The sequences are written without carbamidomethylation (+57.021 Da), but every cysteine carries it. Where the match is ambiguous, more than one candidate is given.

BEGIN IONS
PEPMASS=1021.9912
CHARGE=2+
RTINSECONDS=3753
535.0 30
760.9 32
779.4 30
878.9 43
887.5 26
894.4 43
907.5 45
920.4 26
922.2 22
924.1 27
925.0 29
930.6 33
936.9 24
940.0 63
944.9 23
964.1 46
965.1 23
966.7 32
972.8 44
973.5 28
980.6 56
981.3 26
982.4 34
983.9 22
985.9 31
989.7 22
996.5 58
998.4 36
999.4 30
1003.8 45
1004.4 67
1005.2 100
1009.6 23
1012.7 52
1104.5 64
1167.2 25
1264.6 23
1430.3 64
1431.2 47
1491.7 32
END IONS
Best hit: QTGPPASADNPLDFSGVDVR, probability 0.90
Mods: none
Chemical formula: C87H135N25O32
Precursor error: -1.3 ppm
Backbone bonds with an ion: 6 of 19
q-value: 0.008
Precursor neutral mass: 2041.968 Da
Ion assignments:
1104.5  y10
1012.7  precursor-18(2+)
907.5  y18(2+)
894.4  y8
878.9  y17(2+)
1491.7  y14
779.4  y7
1264.6  b13
922.2  b10-17

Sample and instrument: Digestion: trypsin. Dissociation method: CID. Fragments were measured at unit resolution, so match them within 0.5 m/z.